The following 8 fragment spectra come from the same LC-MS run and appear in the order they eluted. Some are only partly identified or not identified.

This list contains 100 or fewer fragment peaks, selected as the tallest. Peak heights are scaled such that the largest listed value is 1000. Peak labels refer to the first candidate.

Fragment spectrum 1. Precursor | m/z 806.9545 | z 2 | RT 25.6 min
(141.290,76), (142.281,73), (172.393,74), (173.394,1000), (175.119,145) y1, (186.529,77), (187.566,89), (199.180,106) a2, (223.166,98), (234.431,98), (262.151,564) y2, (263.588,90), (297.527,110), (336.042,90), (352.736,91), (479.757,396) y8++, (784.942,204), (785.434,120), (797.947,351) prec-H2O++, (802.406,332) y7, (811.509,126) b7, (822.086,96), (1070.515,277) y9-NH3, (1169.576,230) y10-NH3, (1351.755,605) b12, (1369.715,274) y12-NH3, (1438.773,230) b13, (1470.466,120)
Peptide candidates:
* LISIVERPVTNESR (confidence 90%)

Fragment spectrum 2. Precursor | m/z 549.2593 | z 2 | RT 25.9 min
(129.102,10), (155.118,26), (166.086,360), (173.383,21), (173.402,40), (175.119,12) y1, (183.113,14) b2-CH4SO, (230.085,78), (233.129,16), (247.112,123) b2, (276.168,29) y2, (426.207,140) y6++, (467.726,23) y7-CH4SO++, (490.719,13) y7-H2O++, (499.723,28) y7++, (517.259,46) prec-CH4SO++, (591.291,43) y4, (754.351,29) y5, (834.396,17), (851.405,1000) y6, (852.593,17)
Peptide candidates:
* VM[Oxidation]PYWETR (confidence 99%)

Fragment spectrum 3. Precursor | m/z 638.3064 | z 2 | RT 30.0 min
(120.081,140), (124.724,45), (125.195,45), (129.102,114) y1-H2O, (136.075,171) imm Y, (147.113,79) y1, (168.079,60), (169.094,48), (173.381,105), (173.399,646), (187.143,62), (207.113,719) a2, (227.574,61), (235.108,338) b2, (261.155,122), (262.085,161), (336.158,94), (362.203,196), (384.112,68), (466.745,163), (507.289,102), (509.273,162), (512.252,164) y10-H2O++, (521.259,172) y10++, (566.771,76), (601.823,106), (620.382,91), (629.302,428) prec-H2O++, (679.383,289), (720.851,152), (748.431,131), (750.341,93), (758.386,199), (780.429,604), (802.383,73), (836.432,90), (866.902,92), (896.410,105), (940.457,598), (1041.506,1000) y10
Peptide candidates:
* AYGGAYVVM[Oxidation]NSK (confidence 60%)
* another sequence or form (confidence 40%)

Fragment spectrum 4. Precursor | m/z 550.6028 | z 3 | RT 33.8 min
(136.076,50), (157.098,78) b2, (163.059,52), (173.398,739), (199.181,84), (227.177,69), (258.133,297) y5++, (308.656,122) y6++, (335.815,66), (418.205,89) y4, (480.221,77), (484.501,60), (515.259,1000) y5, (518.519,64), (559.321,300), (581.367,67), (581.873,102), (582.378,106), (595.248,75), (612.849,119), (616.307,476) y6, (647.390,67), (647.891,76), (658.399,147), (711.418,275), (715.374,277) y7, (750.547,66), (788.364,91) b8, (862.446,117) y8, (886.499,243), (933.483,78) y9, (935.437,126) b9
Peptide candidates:
* GVVENMSAFVTPGGER (confidence 90%)

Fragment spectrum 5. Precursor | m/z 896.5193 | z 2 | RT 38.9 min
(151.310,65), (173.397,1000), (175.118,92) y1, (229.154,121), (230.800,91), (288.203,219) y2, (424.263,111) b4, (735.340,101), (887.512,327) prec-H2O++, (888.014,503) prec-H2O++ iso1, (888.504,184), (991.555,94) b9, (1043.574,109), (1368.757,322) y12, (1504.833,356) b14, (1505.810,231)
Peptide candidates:
* APVRPVELETLVAELR (confidence 90%)

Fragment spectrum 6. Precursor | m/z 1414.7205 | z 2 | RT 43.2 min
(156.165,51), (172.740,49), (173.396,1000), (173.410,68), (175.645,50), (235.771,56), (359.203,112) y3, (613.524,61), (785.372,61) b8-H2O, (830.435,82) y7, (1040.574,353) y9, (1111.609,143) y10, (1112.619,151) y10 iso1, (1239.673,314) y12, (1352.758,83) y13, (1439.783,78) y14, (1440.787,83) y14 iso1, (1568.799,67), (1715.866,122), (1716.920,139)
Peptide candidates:
* EISSGEISPNVFESIGAAPITQLEPSR (confidence 90%)

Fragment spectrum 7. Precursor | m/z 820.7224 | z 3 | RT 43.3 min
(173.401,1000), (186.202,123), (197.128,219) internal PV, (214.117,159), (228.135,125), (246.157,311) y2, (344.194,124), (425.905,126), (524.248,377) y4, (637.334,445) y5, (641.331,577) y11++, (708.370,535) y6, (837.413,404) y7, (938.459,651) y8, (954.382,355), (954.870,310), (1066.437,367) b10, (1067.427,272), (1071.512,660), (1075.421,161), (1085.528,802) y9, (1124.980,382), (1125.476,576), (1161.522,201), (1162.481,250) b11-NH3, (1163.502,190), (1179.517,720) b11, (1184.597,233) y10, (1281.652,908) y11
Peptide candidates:
* SMGNFGQNTEIPVFTEALYDAR (confidence 90%)

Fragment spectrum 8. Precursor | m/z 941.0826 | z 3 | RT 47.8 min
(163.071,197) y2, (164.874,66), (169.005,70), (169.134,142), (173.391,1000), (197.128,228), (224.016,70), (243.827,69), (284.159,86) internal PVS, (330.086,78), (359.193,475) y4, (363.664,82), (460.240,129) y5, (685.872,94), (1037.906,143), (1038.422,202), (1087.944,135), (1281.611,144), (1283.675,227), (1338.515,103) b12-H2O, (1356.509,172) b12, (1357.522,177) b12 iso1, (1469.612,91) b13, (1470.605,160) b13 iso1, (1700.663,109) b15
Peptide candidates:
* FDTSEMGGDWTEIC[Carbamidomethyl]AYGTAVVATPVSG (confidence 60%)
* another sequence or form (confidence 40%)

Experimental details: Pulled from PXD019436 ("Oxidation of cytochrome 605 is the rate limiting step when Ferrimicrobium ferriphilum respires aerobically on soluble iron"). The sample was taken from Ferrimicrobium acidiphilum DSM 19497. Conditions of this sample: run type: fraction series; strain: DSM 19497; material: cells; fraction: basic reverse phase fraction 11. Proteolysis was carried out with trypsin. Fragment spectra were generated by HCD and measured on Orbitrap Fusion.